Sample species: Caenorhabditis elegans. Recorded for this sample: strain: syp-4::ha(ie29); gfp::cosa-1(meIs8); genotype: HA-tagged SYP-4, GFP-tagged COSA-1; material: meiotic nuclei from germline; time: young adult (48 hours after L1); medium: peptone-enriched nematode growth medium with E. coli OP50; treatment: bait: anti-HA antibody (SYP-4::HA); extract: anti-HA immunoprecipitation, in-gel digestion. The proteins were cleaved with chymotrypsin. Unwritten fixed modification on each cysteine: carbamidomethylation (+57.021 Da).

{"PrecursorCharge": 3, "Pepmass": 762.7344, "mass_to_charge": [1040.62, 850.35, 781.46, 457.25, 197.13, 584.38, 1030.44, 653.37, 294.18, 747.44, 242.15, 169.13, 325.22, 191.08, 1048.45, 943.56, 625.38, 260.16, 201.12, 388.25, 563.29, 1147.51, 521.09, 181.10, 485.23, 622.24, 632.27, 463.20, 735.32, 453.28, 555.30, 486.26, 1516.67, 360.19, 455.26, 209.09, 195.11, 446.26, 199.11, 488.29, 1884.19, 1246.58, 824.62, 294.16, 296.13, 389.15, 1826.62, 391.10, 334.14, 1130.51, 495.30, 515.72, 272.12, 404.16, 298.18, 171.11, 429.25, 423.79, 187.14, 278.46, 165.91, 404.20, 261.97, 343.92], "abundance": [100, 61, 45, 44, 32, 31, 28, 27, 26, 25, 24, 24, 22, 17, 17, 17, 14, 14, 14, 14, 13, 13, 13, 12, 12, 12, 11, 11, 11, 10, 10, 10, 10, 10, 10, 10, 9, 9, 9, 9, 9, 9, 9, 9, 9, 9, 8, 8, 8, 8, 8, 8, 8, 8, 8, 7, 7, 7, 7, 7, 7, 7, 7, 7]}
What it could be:
- SMDKCIDPTVVPPVYPVKQL 99%
Theoretical neutral mass: 2285.1800 Da | Share of listed intensity explained: 57% | Bond coverage: 11 of 19 | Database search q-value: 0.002 | Measured neutral mass: 2285.181 Da | Specificity: one end was not made by the enzyme | Residues whose order the peaks leave open: S1-C5, P8-T9, P13-V14, P16-V17, Q19-L20
Peaks accounted for:
  1040.62 y9
  850.35 b7
  457.25 internal-PPVY
  584.38 y5
  1030.44 b9-18
  653.37 internal-PPVYPV
  294.18 internal-VPP
  747.44 y6
  242.15 y2-18
  325.22 internal-PVK
  191.08 a2
  1048.45 b9
  943.56 y8
  260.16 y2
  388.25 y3
  1147.51 b10
  622.24 b5
  735.32 b6
  453.28 internal-PVKQ
  360.19 internal-PVY
  488.29 internal-YPVK
  1246.58 b11
  389.15 internal-CID
  515.72 b9-18^2
  404.16 internal-DKC
  298.18 internal-PTV